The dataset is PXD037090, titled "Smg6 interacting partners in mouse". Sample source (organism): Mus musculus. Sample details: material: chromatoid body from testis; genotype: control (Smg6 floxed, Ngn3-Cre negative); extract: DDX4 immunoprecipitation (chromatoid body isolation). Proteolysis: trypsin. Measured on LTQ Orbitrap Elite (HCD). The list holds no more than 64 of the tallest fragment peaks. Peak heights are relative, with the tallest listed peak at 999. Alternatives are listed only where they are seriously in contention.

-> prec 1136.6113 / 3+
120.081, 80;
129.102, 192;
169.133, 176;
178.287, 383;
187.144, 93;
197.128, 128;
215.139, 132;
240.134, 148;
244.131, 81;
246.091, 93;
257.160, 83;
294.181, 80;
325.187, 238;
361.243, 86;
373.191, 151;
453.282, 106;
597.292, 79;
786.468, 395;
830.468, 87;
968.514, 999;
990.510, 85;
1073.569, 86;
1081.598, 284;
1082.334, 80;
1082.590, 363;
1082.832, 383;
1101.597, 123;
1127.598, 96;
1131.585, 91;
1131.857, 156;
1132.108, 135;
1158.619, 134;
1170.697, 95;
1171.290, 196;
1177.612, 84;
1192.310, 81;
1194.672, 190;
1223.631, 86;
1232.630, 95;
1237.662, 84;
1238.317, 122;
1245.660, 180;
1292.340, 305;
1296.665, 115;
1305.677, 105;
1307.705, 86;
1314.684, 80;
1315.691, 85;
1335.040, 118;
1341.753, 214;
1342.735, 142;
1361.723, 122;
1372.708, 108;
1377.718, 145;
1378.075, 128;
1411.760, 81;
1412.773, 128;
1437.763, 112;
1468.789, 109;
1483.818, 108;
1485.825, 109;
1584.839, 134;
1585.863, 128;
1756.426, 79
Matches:
- LMQLSLIQQGTVDGIVVVESGHLTLENC(+57.02)LLK 60%
- another sequence or form 40%
Neutral mass: 3406.812 Da
Annotated peaks: 187.144 (y3^2+ +LLK) | 990.510 (y8) | 1361.723 (y25^2+) | 373.191 (b3 +LMQ) | 129.102 (y1-H2O) | 1223.631 (y10-NH3) | 1232.630 (y23-NH3^2+) | 1296.665 (y24-NH3^2+) | 1307.705 (b25-H2O^2+) | 1372.708 (b26-NH3^2+)